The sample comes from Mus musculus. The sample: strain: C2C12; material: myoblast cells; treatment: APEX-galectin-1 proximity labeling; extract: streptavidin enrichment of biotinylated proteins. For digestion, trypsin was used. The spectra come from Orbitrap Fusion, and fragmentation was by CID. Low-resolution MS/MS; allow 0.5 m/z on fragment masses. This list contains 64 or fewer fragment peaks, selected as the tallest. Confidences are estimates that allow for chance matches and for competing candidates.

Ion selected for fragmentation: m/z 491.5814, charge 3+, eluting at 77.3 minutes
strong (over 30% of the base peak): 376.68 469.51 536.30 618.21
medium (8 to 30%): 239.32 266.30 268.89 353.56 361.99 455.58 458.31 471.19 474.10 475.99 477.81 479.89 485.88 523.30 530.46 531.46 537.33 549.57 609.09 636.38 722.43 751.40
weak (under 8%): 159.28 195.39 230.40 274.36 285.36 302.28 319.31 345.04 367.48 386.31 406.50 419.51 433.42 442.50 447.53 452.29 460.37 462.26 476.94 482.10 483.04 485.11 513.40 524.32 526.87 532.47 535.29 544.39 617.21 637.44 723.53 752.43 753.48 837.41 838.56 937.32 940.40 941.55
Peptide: THFHIDWC(+57.02)K(+229.16) [99%]
Formula: C65[13C]4H98N17[15N]O16S
Theoretical neutral mass: 1471.7233 Da
Intensity explained: 51%
Bonds covered: 8 of 8
Protein match: Epsilon-sarcoglycan (Sgce, O70258)
Organism: Mus musculus
Measured neutral mass: 1471.722 Da
Identified fragments:
  618.21 y7++
  536.30 y2+
  469.51 b7++
  361.99 y3++
  458.31 y8+++
  549.57 b8++
  751.40 b6+
  485.88 prec-H2O+++
  722.43 y3+
  537.33 y2+ isotope
  609.09 y7-H2O++
  523.30 b4+
  475.99 y5++
  636.38 b5+
  268.89 y2++
  752.43 b6+ isotope
  837.41 y4+
  723.53 y3+ isotope
  159.28 imm(W)
  386.31 b3+
  544.39 y6++
  524.32 b4+ isotope
  637.44 b5+ isotope
  838.56 y4+ isotope